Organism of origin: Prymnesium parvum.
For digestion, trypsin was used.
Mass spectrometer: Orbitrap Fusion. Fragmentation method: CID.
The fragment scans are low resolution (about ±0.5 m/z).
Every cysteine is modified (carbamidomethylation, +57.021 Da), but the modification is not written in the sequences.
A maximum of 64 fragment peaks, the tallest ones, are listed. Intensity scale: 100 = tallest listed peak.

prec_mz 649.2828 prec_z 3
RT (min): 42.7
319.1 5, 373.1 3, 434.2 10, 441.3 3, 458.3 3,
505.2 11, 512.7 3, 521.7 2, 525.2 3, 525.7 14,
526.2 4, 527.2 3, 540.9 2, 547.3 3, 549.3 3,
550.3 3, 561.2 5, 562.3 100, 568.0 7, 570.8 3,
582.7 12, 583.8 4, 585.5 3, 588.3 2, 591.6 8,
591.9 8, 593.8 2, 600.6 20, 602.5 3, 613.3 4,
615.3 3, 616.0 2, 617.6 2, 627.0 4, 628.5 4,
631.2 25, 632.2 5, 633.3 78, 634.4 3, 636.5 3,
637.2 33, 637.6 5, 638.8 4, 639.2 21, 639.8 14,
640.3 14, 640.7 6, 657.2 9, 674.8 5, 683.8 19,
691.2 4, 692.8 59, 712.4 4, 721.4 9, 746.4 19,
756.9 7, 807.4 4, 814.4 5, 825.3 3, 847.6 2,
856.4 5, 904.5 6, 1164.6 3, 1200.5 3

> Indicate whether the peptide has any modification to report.
None to report.

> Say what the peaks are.
319.1,y(3)
434.2,y(4)
505.2,y(5)
547.3,b(6)-H2O
562.3,y(6)
591.9,b(12)-H2O(2+)
600.6,b(12)(2+) or y(19)-H2O(3+)
615.3,y(7)-H2O
633.3,y(7)
657.2,b(13)(2+)
683.8,b(14)-H2O(2+)
692.8,b(14)(2+)
721.4,b(15)(2+)
746.4,y(8)
756.9,b(16)(2+)
807.4,b(8)-H2O
814.4,b(17)(2+)
825.3,b(8)
847.6,y(9)
904.5,y(10)
1200.5,b(12)

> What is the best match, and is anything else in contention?
EPHGGSPYGCGTLAGADGSR
Est. probability: 0.99

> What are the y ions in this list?
y3, y4, y5, y6, y7, y8, y9 and y10.

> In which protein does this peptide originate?
Flavodoxin-like domain-containing protein (AB1Y20_004401, A0AB34IYQ8), residues 221 to 240.

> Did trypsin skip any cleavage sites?
No site was missed.